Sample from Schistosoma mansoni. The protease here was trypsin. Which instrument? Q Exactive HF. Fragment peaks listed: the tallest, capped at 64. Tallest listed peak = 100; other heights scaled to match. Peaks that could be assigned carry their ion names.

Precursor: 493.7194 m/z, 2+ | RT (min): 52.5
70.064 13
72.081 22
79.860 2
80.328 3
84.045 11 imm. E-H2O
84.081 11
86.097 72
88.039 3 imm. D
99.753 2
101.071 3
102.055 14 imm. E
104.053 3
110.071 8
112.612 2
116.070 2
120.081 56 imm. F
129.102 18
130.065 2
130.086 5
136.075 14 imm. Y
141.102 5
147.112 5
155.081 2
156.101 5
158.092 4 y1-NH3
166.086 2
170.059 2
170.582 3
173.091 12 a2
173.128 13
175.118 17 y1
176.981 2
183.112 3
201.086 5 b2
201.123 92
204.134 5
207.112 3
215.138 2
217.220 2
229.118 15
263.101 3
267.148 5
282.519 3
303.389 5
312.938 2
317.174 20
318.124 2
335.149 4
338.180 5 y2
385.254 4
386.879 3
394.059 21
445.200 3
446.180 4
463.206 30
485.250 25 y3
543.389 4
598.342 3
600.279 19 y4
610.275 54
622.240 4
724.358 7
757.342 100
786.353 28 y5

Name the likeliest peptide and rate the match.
{"AEWDFYR": "high"}